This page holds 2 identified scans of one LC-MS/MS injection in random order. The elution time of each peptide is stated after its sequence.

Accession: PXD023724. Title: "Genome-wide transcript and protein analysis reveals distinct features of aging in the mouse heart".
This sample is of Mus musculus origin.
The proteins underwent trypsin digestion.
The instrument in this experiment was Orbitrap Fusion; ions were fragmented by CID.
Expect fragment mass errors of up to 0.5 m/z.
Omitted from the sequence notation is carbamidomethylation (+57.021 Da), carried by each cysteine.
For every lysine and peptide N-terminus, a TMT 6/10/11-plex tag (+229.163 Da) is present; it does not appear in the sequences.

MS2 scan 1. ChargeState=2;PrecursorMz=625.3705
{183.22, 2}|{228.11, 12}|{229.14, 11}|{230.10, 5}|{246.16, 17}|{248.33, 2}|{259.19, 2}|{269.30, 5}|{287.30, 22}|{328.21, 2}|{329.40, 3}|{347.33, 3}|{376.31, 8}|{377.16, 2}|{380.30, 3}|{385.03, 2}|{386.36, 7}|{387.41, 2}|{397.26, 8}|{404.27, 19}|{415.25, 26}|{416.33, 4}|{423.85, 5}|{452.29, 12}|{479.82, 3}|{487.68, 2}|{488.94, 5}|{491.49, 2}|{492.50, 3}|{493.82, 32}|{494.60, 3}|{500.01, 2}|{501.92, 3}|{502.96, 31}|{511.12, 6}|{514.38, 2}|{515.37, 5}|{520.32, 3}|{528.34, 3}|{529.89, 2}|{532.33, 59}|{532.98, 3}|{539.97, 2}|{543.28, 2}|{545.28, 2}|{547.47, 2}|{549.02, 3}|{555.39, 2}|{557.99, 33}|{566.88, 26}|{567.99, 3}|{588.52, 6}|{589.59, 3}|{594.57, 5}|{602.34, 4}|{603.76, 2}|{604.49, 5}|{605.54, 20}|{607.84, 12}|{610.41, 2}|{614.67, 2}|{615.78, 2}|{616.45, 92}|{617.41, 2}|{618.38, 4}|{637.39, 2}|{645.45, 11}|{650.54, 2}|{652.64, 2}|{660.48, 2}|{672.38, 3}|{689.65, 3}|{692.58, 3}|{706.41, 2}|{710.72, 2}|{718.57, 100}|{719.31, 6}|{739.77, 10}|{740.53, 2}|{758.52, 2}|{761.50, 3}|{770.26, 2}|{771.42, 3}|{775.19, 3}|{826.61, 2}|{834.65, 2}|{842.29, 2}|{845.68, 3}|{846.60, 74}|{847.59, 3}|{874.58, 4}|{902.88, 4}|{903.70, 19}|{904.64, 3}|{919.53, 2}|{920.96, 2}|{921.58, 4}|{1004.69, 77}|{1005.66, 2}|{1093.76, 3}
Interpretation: VYLIQGTQV
Reliability: near certain, 99%
Fragment annotation: 228.11 y2-H2O, 246.16 y2, 329.40 b1, 347.33 y3, 386.36 y4-H2O, 387.41 y4-H2O isotope, 404.27 y4, 492.50 b2, 514.38 y5-H2O, 515.37 y5-NH3, 532.33 y5, 605.54 b3, 616.45 precursor-H2O++, 645.45 y6, 718.57 b4, 758.52 y7, 846.60 b5, 847.59 b5 isotope, 903.70 b6, 921.58 y8, 1004.69 b7, 1005.66 b7 isotope
Retention time: 101.1 min

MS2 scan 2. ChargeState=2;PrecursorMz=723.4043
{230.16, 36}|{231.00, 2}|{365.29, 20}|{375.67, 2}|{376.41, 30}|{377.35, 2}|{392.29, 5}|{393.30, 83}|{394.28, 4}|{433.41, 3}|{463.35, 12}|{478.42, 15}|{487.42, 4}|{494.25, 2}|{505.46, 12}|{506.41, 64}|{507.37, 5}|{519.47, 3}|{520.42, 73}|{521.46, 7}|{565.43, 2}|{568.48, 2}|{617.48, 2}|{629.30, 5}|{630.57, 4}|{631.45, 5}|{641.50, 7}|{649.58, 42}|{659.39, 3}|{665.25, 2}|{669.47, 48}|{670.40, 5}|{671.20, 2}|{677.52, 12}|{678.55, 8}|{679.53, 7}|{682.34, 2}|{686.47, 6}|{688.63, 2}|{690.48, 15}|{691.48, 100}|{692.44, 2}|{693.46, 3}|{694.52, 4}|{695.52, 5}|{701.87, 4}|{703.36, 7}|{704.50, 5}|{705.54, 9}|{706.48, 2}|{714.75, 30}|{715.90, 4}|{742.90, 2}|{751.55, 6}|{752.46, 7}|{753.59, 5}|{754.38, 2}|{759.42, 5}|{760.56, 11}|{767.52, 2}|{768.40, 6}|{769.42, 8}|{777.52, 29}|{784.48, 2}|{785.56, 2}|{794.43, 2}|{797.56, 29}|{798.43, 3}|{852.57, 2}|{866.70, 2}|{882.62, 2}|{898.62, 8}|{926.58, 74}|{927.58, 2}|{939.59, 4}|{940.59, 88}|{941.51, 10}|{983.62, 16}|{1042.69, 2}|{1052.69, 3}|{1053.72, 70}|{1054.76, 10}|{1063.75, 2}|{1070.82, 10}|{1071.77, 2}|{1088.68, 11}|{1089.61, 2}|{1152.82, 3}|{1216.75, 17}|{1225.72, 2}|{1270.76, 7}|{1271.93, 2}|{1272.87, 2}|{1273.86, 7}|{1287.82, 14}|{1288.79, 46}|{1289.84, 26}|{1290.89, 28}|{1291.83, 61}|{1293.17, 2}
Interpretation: YIYQEGSK
Reliability: near certain, 99%
Fragment annotation: 365.29 a1, 376.41 y1, 377.35 y1 isotope, 393.30 b1, 394.28 b1 isotope, 463.35 y2, 478.42 a2, 506.41 b2, 507.37 b2 isotope, 520.42 y3, 521.46 y3 isotope, 631.45 y4-H2O, 641.50 a3, 649.58 y4, 669.47 b3, 670.40 b3 isotope, 714.75 precursor-H2O++, 759.42 y5-H2O, 760.56 y5-NH3, 777.52 y5, 797.56 b4, 798.43 b4 isotope, 898.62 a5, 926.58 b5, 927.58 b5 isotope, 940.59 y6, 941.51 y6 isotope, 983.62 b6, 1052.69 b7-H2O, 1053.72 y7, 1054.76 y7 isotope
Retention time: 34.7 min